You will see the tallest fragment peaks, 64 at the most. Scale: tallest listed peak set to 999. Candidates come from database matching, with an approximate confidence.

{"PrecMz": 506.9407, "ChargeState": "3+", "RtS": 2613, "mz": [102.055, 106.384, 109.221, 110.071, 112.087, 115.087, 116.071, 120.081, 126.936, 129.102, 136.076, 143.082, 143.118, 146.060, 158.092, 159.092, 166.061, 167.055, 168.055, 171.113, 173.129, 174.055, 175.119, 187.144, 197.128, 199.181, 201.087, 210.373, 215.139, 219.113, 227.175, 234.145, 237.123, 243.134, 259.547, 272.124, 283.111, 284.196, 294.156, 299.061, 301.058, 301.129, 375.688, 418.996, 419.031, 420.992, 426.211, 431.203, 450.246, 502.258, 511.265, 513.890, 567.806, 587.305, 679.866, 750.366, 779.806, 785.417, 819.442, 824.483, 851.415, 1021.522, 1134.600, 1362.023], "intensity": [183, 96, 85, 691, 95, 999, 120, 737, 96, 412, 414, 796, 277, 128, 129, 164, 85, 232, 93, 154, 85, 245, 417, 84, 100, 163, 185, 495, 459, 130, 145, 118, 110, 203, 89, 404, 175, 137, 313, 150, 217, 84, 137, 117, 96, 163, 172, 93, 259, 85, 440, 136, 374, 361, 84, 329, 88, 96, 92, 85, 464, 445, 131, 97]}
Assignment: AAELLGLTYHQFR
Confidence in the match: 99%
Mods: none; Calculated mass: 1517.7991 Da; Observed mass: 1517.800 Da
Peak labels: 102.055 imm(E), 110.071 imm(H), 112.087 imm(R-NH3), 115.087 a2, 120.081 imm(F), 136.076 imm(Y), 143.082 b2, 143.118 int. LG-CO, 158.092 y1-NH3, 171.113 int. LG, 175.119 y1, 187.144 int. LT-CO, 197.128 int. LT-H2O, 199.181 int. LL-CO, 201.087 int. AE, 215.139 int. LT, 227.175 int. LL, 243.134 int. EL, 272.124 b3, 284.196 int. LLG, 294.156 y4^2+, 301.129 int. YH, 375.688 y5^2+, 426.211 y6^2+, 450.246 y3, 502.258 y8-H2O^2+, 511.265 y8^2+, 567.806 y9^2+, 587.305 y4, 679.866 y11-H2O^2+, 750.366 y5, 851.415 y6, 1021.522 y8, 1134.600 y9

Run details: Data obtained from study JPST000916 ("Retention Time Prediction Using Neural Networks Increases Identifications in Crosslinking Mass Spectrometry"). The sample comes from Escherichia coli. The study develops a neural network (xiRT) to predict chromatographic retention times of crosslinked peptides and uses them to rescore crosslink identifications. Data come from a DSS-crosslinked E. coli lysate separated by SEC, SCX, hSAX and reversed-phase chromatography, and from a crosslinked Fanconi anaemia monoubiquitin ligase complex separated by SCX and reversed phase. Sample conditions: strain: K-12 BW25113; material: cell lysate (soluble high molecular weight proteome); treatment: crosslinked with disuccinimidyl suberate; extract: SEC fractions pooled, SCX and hSAX fractionation; fraction: SCX 18, hSAX 10. Protease used: trypsin. The mass spectrometer was Q Exactive.